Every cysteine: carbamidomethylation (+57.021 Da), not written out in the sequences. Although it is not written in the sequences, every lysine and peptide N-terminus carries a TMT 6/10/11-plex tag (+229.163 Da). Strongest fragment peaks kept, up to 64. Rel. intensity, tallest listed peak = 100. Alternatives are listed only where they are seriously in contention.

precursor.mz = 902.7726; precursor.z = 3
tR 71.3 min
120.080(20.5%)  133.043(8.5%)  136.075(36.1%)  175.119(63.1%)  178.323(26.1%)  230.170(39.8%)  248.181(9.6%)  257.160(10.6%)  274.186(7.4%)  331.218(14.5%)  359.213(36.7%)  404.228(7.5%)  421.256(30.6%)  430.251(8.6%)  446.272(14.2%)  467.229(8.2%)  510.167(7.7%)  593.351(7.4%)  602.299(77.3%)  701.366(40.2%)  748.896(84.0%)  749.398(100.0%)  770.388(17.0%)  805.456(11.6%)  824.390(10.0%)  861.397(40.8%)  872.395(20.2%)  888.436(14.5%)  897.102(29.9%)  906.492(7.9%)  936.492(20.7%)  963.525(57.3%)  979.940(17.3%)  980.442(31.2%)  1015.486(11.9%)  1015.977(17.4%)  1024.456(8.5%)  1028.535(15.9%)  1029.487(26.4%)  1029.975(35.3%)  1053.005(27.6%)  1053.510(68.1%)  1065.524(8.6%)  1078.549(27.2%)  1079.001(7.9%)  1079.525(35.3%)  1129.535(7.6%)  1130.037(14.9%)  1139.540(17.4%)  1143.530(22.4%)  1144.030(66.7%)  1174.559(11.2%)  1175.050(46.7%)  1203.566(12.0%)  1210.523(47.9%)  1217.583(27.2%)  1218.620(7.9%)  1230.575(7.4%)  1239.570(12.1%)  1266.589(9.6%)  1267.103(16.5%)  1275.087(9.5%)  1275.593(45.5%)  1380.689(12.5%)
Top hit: EAGDVCYADVYRDGTGVVEFVR [99%]
Modifications: only the fixed ones
Chemical formula: C115[13C]4H181N30[15N]O39S
Taxon: Homo sapiens
Marked peaks: y13^2 13C at 749.398; y13^2 at 748.896; b4 at 602.299; y18^2 13C at 1053.510; y1 at 175.119; y9 at 963.525; b9 at 1210.523; b6 at 861.397; b5 at 701.366; cleaved tag at 230.170; b1 at 359.213; imm(Y) at 136.075; b16^2 13C at 980.442; y3 at 421.256; parent-NH3^3 at 897.102; y18^2 at 1053.005; y10 at 1078.549; b17^2 at 1029.487; b19^2 at 1143.530; imm(F) at 120.080; b13^2 at 872.395; b16^2 at 979.940; y20-H2O^2 at 1130.037; a1 at 331.218; y12-NH3 at 1380.689; y7 at 805.456; y21^2 at 1174.559; y2-NH3 at 257.160; b21^2 at 1266.589; b2 at 430.251; b7 at 1024.456; imm(C(cam)) at 133.043; b18^2 at 1079.001; y8 at 906.492; internal CYAD at 510.167; y3-NH3 at 404.228; y2 at 274.186

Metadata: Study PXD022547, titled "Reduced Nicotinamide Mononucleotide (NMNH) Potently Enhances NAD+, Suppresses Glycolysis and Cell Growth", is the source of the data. Sample species: Homo sapiens. Conditions of this sample: material: cultured cells. Cleavage enzyme: trypsin. Recorded with HCD fragmentation (instrument: Orbitrap Fusion Lumos).